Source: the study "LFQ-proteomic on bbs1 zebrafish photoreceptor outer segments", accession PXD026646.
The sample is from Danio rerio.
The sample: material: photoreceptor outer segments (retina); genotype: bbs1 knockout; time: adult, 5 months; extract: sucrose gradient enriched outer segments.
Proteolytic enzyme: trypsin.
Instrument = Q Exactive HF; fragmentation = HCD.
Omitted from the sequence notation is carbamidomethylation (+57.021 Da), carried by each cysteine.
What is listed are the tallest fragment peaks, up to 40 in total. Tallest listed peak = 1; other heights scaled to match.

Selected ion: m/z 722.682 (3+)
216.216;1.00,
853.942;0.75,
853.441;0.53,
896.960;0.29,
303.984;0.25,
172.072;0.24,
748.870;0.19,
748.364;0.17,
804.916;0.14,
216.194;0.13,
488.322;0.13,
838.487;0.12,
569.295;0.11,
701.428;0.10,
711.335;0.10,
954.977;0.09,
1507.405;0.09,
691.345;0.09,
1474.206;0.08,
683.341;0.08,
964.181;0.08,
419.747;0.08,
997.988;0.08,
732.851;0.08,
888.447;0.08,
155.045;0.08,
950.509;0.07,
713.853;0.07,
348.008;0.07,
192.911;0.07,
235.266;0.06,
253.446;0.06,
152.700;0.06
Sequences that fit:
1. GNSDSPLNDNQWHNVVITR (99%)
Modifications: none; Calculated mass: 2165.0250 Da; Bonds covered: 9 of 18; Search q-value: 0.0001; Measured neutral mass: 2165.024 Da; Order not shown by the fragments: G1-N2, S3-D4, D9-W12, N14-V15, V16-R19
Fragment annotation: 488.32: y4; 701.43: y6; 838.49: y7; 419.75: y7^2+; 691.35: y11^2+; 748.36: y12^2+; 804.92: y13^2+; 853.44: y14^2+; 896.96: y15^2+; 997.99: y17^2+; 172.07: b2; 888.45: y15-17^2+; 155.05: b2-17; 748.87: y12^2+ isotope; 853.94: y14^2+ isotope